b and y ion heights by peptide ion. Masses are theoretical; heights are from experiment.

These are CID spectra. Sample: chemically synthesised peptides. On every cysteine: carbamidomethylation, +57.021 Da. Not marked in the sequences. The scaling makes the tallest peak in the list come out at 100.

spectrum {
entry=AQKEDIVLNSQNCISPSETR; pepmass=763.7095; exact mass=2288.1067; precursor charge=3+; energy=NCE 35
m/z 246.624 (I=2) [y4++]
m/z 276.167 (I=9) [y2+]
m/z 286.637 (I=1) [b5++]
m/z 295.151 (I=2) [y5++]
m/z 328.198 (I=3) [b3+]
m/z 338.667 (I=2) [y6++]
m/z 392.714 (I=2) [b7++]
m/z 405.209 (I=4) [y3+]
m/z 449.256 (I=1) [b8++]
m/z 457.241 (I=4) [b4+]
m/z 475.224 (I=6) [y8++]
m/z 492.241 (I=4) [y4+]
m/z 506.277 (I=3) [b9++]
m/z 532.245 (I=8) [y9++]
m/z 549.793 (I=4) [b10++]
m/z 572.267 (I=6) [b5+]
m/z 589.294 (I=60) [y5+]
m/z 596.275 (I=7) [y10++]
m/z 613.822 (I=8) [b11++]
m/z 639.791 (I=20) [y11++]
m/z 670.844 (I=20) [b12++]
m/z 676.326 (I=100) [y6+]
m/z 685.352 (I=29) [b6+]
m/z 696.812 (I=37) [y12++]
m/z 750.859 (I=13) [b13++]
m/z 753.354 (I=29) [y13++]
m/z 784.420 (I=33) [b7+]
m/z 789.410 (I=28) [y7+]
m/z 802.888 (I=29) [y14++]
m/z 807.401 (I=24) [b14++]
m/z 850.917 (I=21) [b15++]
m/z 859.431 (I=5) [y15++]
m/z 897.504 (I=25) [b8+]
m/z 899.444 (I=4) [b16++]
m/z 916.944 (I=4) [y16++]
m/z 942.960 (I=3) [b17++]
m/z 949.441 (I=19) [y8+]
m/z 981.465 (I=4) [y17++]
m/z 1007.481 (I=10) [b18++]
m/z 1011.547 (I=9) [b9+]
m/z 1045.513 (I=9) [y18++]
m/z 1058.005 (I=1) [b19++]
m/z 1063.484 (I=19) [y9+]
m/z 1098.579 (I=6) [b10+]
m/z 1109.542 (I=2) [y19++]
m/z 1191.542 (I=4) [y10+]
m/z 1226.638 (I=4) [b11+]
m/z 1278.574 (I=5) [y11+]
m/z 1340.680 (I=1) [b12+]
}

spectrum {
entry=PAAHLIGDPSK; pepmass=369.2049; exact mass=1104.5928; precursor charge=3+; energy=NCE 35
m/z 147.113 (I=2) [y1+]
m/z 245.642 (I=5) [b5++]
m/z 302.184 (I=8) [b6++]
m/z 308.669 (I=1) [y6++]
m/z 331.198 (I=51) [y3+]
m/z 377.193 (I=7) [b4+]
m/z 388.208 (I=100) [b8++]
m/z 469.259 (I=3) [y9++]
m/z 480.251 (I=3) [b10++]
m/z 490.277 (I=8) [b5+]
m/z 503.246 (I=13) [y5+]
m/z 504.777 (I=5) [y10++]
m/z 616.330 (I=5) [y6+]
}

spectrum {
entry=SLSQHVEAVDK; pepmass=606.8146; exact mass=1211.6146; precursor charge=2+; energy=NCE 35
m/z 201.123 (I=8) [b2+]
m/z 262.140 (I=18) [y2+]
m/z 288.155 (I=7) [b3+]
m/z 330.682 (I=2) [y6++]
m/z 361.208 (I=7) [y3+]
m/z 399.211 (I=13) [y7++]
m/z 416.214 (I=2) [b4+]
m/z 432.245 (I=27) [y4+]
m/z 463.241 (I=7) [y8++]
m/z 506.757 (I=100) [y9++]
m/z 533.762 (I=7) [b10++]
m/z 553.273 (I=18) [b5+]
m/z 561.288 (I=30) [y5+]
m/z 563.299 (I=15) [y10++]
m/z 652.341 (I=22) [b6+]
m/z 660.356 (I=37) [y6+]
m/z 781.384 (I=22) [b7+]
m/z 797.415 (I=62) [y7+]
m/z 852.421 (I=15) [b8+]
m/z 925.474 (I=13) [y8+]
m/z 951.489 (I=37) [b9+]
m/z 1012.506 (I=42) [y9+]
m/z 1066.516 (I=27) [b10+]
}

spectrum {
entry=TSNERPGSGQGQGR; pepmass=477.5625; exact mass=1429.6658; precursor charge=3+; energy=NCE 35
m/z 175.119 (I=1) [y1+]
m/z 189.087 (I=15) [b2+]
m/z 232.140 (I=2) [y2+]
m/z 273.143 (I=2) [y5++]
m/z 294.640 (I=1) [b5++]
m/z 301.654 (I=1) [y6++]
m/z 345.170 (I=1) [y7++]
m/z 360.199 (I=2) [y3+]
m/z 415.194 (I=9) [b8++]
m/z 417.220 (I=15) [y4+]
m/z 422.207 (I=16) [y9++]
m/z 432.173 (I=4) [b4+]
m/z 443.704 (I=6) [b9++]
m/z 500.258 (I=18) [y10++]
m/z 507.734 (I=9) [b10++]
m/z 536.244 (I=1) [b11++]
m/z 545.279 (I=2) [y5+]
m/z 564.779 (I=19) [y11++]
m/z 588.274 (I=6) [b5+]
m/z 600.274 (I=1) [b12++]
m/z 602.300 (I=2) [y6+]
m/z 621.800 (I=100) [y12++]
m/z 665.316 (I=20) [y13++]
m/z 843.407 (I=1) [y9+]
}

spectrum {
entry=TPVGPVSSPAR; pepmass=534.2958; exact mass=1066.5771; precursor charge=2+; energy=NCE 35
m/z 175.119 (I=1) [y1+]
m/z 199.108 (I=9) [b2+]
m/z 298.176 (I=23) [b3+]
m/z 343.209 (I=6) [y3+]
m/z 355.198 (I=20) [b4+]
m/z 357.201 (I=27) [y7++]
m/z 385.711 (I=6) [y8++]
m/z 430.241 (I=11) [y4+]
m/z 435.246 (I=15) [y9++]
m/z 483.772 (I=36) [y10++]
m/z 517.273 (I=24) [y5+]
m/z 551.319 (I=5) [b6+]
m/z 616.341 (I=4) [y6+]
m/z 638.351 (I=2) [b7+]
m/z 713.394 (I=67) [y7+]
m/z 725.383 (I=2) [b8+]
m/z 770.416 (I=100) [y8+]
m/z 869.484 (I=32) [y9+]
m/z 893.473 (I=3) [b10+]
}

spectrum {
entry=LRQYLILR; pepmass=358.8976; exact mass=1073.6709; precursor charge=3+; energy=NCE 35
m/z 175.119 (I=10) [y1+]
m/z 201.147 (I=9) [y3++]
m/z 257.689 (I=4) [y4++]
m/z 270.192 (I=3) [b2+]
m/z 281.161 (I=9) [b4++]
m/z 288.203 (I=37) [y2+]
m/z 337.703 (I=67) [b5++]
m/z 339.221 (I=3) [y5++]
m/z 394.245 (I=27) [b6++]
m/z 398.251 (I=4) [b3+]
m/z 401.287 (I=100) [y3+]
m/z 403.250 (I=3) [y6++]
m/z 450.787 (I=2) [b7++]
m/z 481.301 (I=3) [y7++]
m/z 514.371 (I=9) [y4+]
m/z 561.314 (I=17) [b4+]
m/z 674.398 (I=11) [b5+]
}

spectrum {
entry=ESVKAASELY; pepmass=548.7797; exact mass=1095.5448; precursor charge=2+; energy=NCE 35
m/z 182.081 (I=80) [y1+]
m/z 295.165 (I=45) [y2+]
m/z 337.179 (I=70) [b7++]
m/z 424.208 (I=10) [y3+]
m/z 440.742 (I=10) [y8++]
m/z 444.245 (I=25) [b4+]
m/z 458.243 (I=75) [b9++]
m/z 484.258 (I=5) [y9++]
m/z 511.240 (I=40) [y4+]
m/z 586.320 (I=20) [b6+]
m/z 653.314 (I=10) [y6+]
m/z 673.352 (I=5) [b7+]
m/z 781.409 (I=10) [y7+]
m/z 802.394 (I=45) [b8+]
m/z 915.478 (I=100) [b9+]
}

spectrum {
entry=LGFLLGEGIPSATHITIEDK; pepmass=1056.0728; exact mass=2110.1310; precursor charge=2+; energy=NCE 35
m/z 431.265 (I=2) [b4+]
m/z 504.266 (I=1) [y4+]
m/z 544.349 (I=3) [b5+]
m/z 601.371 (I=2) [b6+]
m/z 605.314 (I=7) [y5+]
m/z 606.317 (I=2) [y11++]
m/z 718.398 (I=3) [y6+]
m/z 730.413 (I=4) [b7+]
m/z 753.919 (I=1) [b15++]
m/z 784.402 (I=1) [y15++]
m/z 787.435 (I=9) [b8+]
m/z 840.944 (I=3) [y16++]
m/z 855.457 (I=7) [y7+]
m/z 897.486 (I=2) [y17++]
m/z 900.519 (I=21) [b9+]
m/z 925.507 (I=2) [b18++]
m/z 956.505 (I=5) [y8+]
m/z 971.020 (I=3) [y18++]
m/z 983.020 (I=4) [b19++]
m/z 1027.542 (I=3) [y9+]
m/z 1114.574 (I=2) [y10+]
m/z 1155.641 (I=1) [b12+]
m/z 1211.627 (I=100) [y11+]
m/z 1256.688 (I=1) [b13+]
m/z 1324.711 (I=5) [y12+]
m/z 1381.732 (I=16) [y13+]
m/z 1393.747 (I=3) [b14+]
m/z 1506.832 (I=8) [b15+]
m/z 1510.775 (I=3) [y14+]
m/z 1567.796 (I=13) [y15+]
m/z 1607.879 (I=2) [b16+]
m/z 1680.880 (I=2) [y16+]
m/z 1720.963 (I=4) [b17+]
m/z 1850.006 (I=2) [b18+]
}